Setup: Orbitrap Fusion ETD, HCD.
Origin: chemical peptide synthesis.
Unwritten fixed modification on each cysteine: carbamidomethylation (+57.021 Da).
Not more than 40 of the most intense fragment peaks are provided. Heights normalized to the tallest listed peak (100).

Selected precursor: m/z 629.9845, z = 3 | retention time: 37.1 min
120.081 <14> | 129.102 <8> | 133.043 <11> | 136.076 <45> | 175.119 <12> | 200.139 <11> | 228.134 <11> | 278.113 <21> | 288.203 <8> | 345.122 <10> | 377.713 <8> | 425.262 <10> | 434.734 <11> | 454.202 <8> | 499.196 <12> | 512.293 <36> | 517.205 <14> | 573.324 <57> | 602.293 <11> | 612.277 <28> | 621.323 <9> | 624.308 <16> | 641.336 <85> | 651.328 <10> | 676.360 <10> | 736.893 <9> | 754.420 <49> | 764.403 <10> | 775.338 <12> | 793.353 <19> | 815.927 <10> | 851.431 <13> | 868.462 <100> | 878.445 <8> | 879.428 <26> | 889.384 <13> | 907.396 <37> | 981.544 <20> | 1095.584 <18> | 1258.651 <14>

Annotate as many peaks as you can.
y7 (868.46), y5 (641.34), y6 (754.42), imm Y (136.08), b8 (907.40), y4 (512.29), b6-H2O (612.28), internal YN (278.11), y8 (981.54), b7 (793.35), y9 (1095.58), precursor-NH3+++ (624.31), b5 (517.21), y10 (1258.65), b8-H2O (889.38), y7-NH3 (851.43), y1 (175.12), b5-H2O (499.20), b7-H2O (775.34), a1 (133.04), internal NI-CO (200.14), y7++ (434.73), internal NI (228.13), y14++ (815.93), y3 (425.26), b3 (345.12), y12++ (736.89), y6++ (377.71), y2 (288.20)

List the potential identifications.
CPSATIYNINIESHLR (0.99)

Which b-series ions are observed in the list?
b3, b5, b7 and b8.

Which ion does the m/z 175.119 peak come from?
The ion observed at m/z 175.119 is y1. It represents the last residue (R), charge 1+.